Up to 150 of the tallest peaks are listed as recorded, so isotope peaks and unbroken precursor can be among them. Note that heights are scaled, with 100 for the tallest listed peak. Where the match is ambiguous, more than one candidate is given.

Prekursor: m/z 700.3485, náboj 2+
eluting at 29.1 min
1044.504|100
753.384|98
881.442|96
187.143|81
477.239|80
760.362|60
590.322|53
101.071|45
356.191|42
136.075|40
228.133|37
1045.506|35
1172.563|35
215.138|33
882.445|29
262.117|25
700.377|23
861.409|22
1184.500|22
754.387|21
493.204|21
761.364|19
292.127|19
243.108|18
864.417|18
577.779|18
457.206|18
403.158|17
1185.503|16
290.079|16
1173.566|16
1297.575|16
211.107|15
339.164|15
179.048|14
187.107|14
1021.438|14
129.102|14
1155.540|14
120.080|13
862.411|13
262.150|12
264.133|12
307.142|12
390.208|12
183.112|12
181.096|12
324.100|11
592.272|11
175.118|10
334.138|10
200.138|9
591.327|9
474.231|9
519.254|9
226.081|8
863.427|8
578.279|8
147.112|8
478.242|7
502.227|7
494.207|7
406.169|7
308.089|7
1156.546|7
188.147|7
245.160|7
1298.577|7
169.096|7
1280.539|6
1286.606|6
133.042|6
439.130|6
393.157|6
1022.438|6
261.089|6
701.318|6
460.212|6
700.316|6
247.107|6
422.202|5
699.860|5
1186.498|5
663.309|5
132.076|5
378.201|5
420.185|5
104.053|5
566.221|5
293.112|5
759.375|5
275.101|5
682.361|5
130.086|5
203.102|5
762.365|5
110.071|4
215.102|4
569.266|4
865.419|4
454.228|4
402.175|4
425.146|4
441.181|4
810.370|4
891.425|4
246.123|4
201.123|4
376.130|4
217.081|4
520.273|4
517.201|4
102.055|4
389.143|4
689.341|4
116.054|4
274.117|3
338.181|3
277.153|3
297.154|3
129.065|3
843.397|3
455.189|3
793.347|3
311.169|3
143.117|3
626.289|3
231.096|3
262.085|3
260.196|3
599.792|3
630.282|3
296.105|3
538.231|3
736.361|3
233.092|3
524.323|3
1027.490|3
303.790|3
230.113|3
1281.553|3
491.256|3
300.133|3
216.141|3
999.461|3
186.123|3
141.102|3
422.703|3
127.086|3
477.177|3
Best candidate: LNQYQYISQSR
Estimated confidence: confident
Other possibilities: none close
Modified residues: none
Theoretical neutral mass: 1398.6892 Da
Precursor mass error: -4.8 ppm
Share of listed intensity explained: 54%
Cleavages seen: 10 of 10
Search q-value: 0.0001
Protein: 50 kDa hatching enzyme-like (LOC116289243, A0A6P8HHB5)
Location: 29-39
Peptide ends: one end was not made by the enzyme
Order not shown by the fragments: none
Fragment assignments:
y1 +R 175.118
y2 +S 262.150
y3 +Q 390.208
y4 +S 477.239
y5 +I 590.322
y6 +Y 753.384
y7 +Q 881.442
y8 +Y 1044.504
y9 +Q 1172.563
y10 +N 1286.606
b2 +LN 228.133
b3 +Q 356.191
b4 +Y 519.254
b6 +QY 810.370
y4-NH3 460.212
y6-NH3 736.361
y7-H2O 863.427
y7-NH3 864.417
y9-NH3 1155.540
y9-H2O++ 577.779
b2-NH3 211.107
b3-H2O 338.181
b3-NH3 339.164
b4-NH3 502.227
b5-NH3 630.282
b6-NH3 793.347
a2 200.138
a4 491.256
IS-H2O internal 183.112
IS internal 201.123
NQ internal 243.108
QY-CO internal 264.133
YI internal 277.153
QY internal 292.127
NQY internal 406.169
QYQ internal 420.185
YQY internal 455.189
Imm-Q 101.071
Imm-Y 136.075
y4 isotope 478.242
y9-H2O++ isotope 578.279
y5 isotope 591.327
y6 isotope 754.387
y7-NH3 isotope 865.419
y7 isotope 882.445
y8 isotope 1045.506
y9-NH3 isotope 1156.546
y9 isotope 1173.566

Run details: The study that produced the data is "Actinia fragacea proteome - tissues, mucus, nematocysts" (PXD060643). Sample: Actinia fragacea. Sample details: extract: SDT buffer protein extract, trypsin digest. The peptides come from proteins digested with trypsin. Which instrument and fragmentation? Q Exactive HF and HCD.